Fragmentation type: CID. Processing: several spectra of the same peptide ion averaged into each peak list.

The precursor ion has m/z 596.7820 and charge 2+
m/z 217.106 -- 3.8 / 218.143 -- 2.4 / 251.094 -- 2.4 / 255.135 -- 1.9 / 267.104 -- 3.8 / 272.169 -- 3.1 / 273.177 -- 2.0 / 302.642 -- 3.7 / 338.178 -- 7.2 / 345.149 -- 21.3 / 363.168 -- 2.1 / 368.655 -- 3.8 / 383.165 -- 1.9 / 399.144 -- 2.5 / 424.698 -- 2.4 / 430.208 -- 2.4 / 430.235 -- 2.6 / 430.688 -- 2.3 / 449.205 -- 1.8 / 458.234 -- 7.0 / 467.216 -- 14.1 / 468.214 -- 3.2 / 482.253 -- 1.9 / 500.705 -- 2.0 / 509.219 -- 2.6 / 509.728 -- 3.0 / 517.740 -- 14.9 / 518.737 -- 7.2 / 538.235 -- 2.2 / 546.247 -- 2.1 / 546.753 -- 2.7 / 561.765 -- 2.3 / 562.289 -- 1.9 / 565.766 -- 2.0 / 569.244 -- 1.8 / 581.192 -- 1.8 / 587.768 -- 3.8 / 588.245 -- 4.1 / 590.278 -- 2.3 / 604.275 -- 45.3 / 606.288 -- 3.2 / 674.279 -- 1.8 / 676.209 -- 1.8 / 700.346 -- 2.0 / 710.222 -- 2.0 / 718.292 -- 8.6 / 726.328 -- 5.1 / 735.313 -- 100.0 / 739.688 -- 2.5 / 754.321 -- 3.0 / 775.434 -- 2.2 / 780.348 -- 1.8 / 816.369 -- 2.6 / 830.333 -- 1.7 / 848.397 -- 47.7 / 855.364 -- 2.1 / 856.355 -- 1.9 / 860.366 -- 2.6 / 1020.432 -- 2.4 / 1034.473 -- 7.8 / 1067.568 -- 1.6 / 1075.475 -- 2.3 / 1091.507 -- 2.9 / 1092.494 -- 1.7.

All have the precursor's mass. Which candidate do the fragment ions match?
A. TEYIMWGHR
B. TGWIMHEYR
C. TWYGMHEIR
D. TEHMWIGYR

Pick B, TGWIMHEYR.

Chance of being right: 99%
Peak annotations: 267.10 internal-HE, 302.64 y4^2+, 338.18 y2, 345.15 b3, 424.70 y6^2+, 430.24 a4, 449.21 y3-18, 458.23 b4, 467.22 y3, 468.21 y3 isotope, 517.74 y7^2+, 546.25 y8^2+, 546.75 y8^2+ isotope, 587.77 prec-18^2+, 604.28 y4, 718.29 y5-17, 726.33 b6, 735.31 y5, 848.40 y6, 855.36 b7, 856.36 b7 isotope, 1034.47 y7, 1091.51 y8, 1092.49 y8 isotope